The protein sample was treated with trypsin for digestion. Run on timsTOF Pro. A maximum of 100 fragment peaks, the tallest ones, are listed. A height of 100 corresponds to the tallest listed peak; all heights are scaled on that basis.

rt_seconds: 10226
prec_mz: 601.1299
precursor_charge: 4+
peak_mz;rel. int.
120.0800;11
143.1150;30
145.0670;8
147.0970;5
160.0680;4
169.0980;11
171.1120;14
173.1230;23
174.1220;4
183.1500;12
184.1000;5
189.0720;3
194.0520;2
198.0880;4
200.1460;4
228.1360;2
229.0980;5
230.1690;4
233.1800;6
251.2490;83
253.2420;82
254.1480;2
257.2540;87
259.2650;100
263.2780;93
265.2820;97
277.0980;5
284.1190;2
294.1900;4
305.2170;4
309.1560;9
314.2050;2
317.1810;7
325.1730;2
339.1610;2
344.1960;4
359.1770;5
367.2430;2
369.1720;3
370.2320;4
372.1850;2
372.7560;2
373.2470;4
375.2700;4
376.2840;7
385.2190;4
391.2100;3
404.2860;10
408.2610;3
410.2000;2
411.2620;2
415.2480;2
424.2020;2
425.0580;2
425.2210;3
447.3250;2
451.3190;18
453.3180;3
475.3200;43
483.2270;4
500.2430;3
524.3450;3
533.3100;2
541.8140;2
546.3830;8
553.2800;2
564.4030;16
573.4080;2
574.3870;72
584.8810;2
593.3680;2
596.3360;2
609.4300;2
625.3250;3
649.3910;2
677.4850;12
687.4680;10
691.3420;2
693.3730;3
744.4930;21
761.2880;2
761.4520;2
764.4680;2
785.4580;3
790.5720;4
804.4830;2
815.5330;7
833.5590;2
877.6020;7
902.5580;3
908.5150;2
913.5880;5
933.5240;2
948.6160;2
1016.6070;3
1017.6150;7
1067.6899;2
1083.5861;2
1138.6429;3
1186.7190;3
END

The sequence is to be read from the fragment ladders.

The precursor at m/z 601.1299, charge 4+, has a neutral mass of 2400.490 Da.

y-ion series, C-terminus onward, starting at 19.018 (water plus a proton):
y1 451.3190: +432.3012 = K(+304.21)
y2 564.4030: +113.0840 = L/I
y3 677.4850: +113.0820 = L/I
y4 790.5720: +113.0870 = L/I
y5 877.6020: +87.0300 = S
What is left from the last y ion to MH+: 1523.90 = a gap (residues unknown)

b series from the N-terminal end, starting value H+ (1.007):
b1 404.2860: +403.2787 = V with the terminal +304.21
b2 475.3200: +71.0340 = A
b3 574.3870: +99.0670 = V
b4 687.4680: +113.0810 = L/I
b5 744.4930: +57.0250 = G
b6 815.5330: +71.0400 = A
b7 902.5580: +87.0250 = S
b ion 1016.6070: +114.0490 = a gap consistent with N, or G + G
b ion 1186.7190: +170.1120 = a mass that would fit A + V, or G + L/I

From b 1186.7190, y 877.6020 and the neutral mass: 338.18 = a gap (residues unknown)

Partial sequence: [TMTpro]-VAVLGAS[114.0490 Da][170.1120 Da][338.18 Da]SLLLK[TMTpro]. L stands for leucine or isoleucine, which have the same mass.

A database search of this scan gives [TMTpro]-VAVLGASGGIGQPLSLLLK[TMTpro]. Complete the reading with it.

The gap of 114.0490 is GG, calculated 114.043.
The gap of 170.1120 is IG, calculated 170.106.
The gap of 338.18 is QPL, calculated 338.195.
Whole peptide: calculated 2400.497 Da, measured 2400.490.

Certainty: high, 99%
Ion assignments: 228.1360 -> internal GGI; 314.2050 -> internal LSL; 376.2840 -> a1; 404.2860 -> b1; 411.2620 -> internal PLSL; 447.3250 -> a2; 451.3190 -> y1; 475.3200 -> b2; 524.3450 -> internal PLSLL; 564.4030 -> y2; 574.3870 -> b3; 677.4850 -> y3; 687.4680 -> b4; 744.4930 -> b5; 790.5720 -> y4; 815.5330 -> b6; 877.6020 -> y5; 902.5580 -> b7; 1016.6070 -> b9; 1186.7190 -> b11